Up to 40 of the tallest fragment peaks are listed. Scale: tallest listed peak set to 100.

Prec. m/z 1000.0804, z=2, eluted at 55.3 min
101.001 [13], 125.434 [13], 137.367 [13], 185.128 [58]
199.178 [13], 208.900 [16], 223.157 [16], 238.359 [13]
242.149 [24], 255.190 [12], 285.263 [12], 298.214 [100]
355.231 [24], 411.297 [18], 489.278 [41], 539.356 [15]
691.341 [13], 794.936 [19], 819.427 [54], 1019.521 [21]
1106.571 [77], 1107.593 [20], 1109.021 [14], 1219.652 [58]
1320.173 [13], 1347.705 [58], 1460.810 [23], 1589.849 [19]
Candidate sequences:
* LALIQLQISSIKSDNVTR, 99%
Mods: none
Elemental formula: C87H155N25O28
Monoisotopic mass: 1998.1473 Da
Precursor error: -0.5 ppm
Intensity explained: 71%
Taxon: Homo sapiens
Neutral mass: 1998.146 Da
Order not shown by the fragments: L1-A2, S9-I11, S13-D14, N15-R18
Interpreted peaks:
101.001 [13] ?, 125.434 [13] ?, 137.367 [13] ?, 185.128 [58] b2
199.178 [13] ?, 208.900 [16] ?, 223.157 [16] ?, 238.359 [13] ?
242.149 [24] internal-IQ, 255.190 [12] ?, 285.263 [12] ?, 298.214 [100] b3
355.231 [24] ?, 411.297 [18] b4, 489.278 [41] y4, 539.356 [15] b5
691.341 [13] y6, 794.936 [19] y14 2+, 819.427 [54] y7, 1019.521 [21] ?
1106.571 [77] y10, 1107.593 [20] ?, 1109.021 [14] ?, 1219.652 [58] y11
1320.173 [13] ?, 1347.705 [58] y12, 1460.810 [23] y13, 1589.849 [19] ?

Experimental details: The sample derives from Homo sapiens. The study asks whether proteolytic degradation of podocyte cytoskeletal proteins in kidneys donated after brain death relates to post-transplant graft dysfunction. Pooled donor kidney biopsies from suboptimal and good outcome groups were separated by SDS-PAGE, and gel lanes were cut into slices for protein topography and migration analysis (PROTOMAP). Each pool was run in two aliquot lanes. Conditions of this sample: run type: fraction series; material: kidney cortex biopsy, pooled; fraction: gel slice 17. Protein digestion was performed with trypsin. The mass spectrometer was Q Exactive HF.